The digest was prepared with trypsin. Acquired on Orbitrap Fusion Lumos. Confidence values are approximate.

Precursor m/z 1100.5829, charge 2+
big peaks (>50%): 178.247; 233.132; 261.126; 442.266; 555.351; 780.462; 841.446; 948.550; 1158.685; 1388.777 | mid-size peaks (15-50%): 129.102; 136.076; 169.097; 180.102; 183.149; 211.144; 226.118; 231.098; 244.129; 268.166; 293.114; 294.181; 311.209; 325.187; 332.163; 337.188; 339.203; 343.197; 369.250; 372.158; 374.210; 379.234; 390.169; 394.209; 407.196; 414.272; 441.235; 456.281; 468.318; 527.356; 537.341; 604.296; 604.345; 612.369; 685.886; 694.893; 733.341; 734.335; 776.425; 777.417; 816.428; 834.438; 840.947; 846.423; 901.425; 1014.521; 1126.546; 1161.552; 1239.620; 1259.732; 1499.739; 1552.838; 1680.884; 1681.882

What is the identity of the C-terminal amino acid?
Residue: glycine (G).

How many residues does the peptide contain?
Length: 21 residues.

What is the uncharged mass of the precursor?
2199.151 Da, calculated as (m/z − 1.00728) × 2.

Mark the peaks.
* 407.196 = y4
* 244.129 = b2 +DK
* 343.197 = b3 +V
* 442.266 = b4 +V
* 555.351 = b5 +I
* 612.369 = b6 +G
* 780.462 = b8 +PA
* 948.550 = b10 +PA
* 1158.685 = b12 +PI
* 1259.732 = b13 +T
* 1388.777 = b14 +E
* 694.893 = b14 2+
* 776.425 = b15 2+ +Y
* 1680.884 = b16 +E
* 840.947 = b16 2+
* 456.281 = y5-CH4SO
* 226.118 = b2-H2O
* 325.187 = b3-H2O
* 537.341 = b5-H2O
* 685.886 = b14-H2O 2+
* 414.272 = a4
* 527.356 = a5
* 268.166 = int(IGP)
* 332.163 = int(M[Oxidation]IA)
* 337.188 = int(PAPA)
* 339.203 = int(IGPA)
* 369.250 = int(VVIG)
* 372.158 = int(ELM[Oxidation]-H2O)
* 374.210 = int(LM[Oxidation]I)
* 379.234 = int(PAPI)
* 390.169 = int(ELM[Oxidation])
* 441.235 = int(PITE)
* 604.296 = int(PITEY)
* 733.341 = int(PITEYE)
* 136.076 = imm(Y)
* 841.446 = b16 2+ iso1
* 1681.882 = b16 iso1

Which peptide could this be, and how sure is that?
1) DKVVIGPAPAPITEYELM[Oxidation]IAG (99%)

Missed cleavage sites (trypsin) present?
1, after K2.

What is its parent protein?
Peptidase (CTM53_11045, A0AAJ3RRA0), residues 421 to 441; the same sequence is also encoded elsewhere (other genes: 7).

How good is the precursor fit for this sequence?
The calculated m/z is 1100.5821, so the error is +0.7 ppm.

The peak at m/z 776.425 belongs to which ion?
Identity of m/z 776.425: b15 2+ - the first 15 residues (DKVVIGPAPAPITEY), charge 2+.